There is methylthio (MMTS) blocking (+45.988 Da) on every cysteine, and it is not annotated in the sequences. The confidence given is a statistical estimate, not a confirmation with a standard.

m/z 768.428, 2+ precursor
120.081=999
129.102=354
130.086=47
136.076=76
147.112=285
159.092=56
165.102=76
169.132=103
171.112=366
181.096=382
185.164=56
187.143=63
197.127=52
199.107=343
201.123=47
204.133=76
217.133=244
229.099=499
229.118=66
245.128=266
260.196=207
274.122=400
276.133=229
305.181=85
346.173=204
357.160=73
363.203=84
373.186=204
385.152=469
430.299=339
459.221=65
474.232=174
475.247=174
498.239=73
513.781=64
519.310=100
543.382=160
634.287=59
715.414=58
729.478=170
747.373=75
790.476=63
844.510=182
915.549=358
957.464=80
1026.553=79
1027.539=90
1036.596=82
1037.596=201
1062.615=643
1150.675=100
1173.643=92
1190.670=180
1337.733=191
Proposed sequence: TPFQFADSVIGLIK
Est. probability: 99%
PTMs: none
Molecular formula: C73H114N16O20
Backbone bonds with an ion: 10 of 13
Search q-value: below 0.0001
Protein match: Triacylglycerol lipase 4 (TGL4, P36165)
Protein positions: 641-654
Peak assignments:
- F immonium, 120.081
- y1-H2O, 129.102
- y1-NH3, 130.086
- y1, 147.112
- a2, 171.112
- b2-H2O, 181.096
- b2, 199.107
- internal PF-CO, 217.133
- internal PF, 245.128
- y2, 260.196
- internal FQ, 276.133
- b3, 346.173
- internal PFQ, 373.186
- y4, 430.299
- b4, 474.232
- y5, 543.382
- y7, 729.478
- y8, 844.510
- y9, 915.549
- y10, 1062.615
- y11-NH3, 1173.643
- y11, 1190.670
- y12, 1337.733

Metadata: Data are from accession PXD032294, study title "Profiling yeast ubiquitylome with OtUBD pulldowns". The analysed material came from Saccharomyces cerevisiae. Experimental condition: material: whole cell lysate, affinity pulldown eluate; medium: YPD; time: mid-exponential phase. Digestion enzyme: trypsin. Instrument for these spectra: Q Exactive.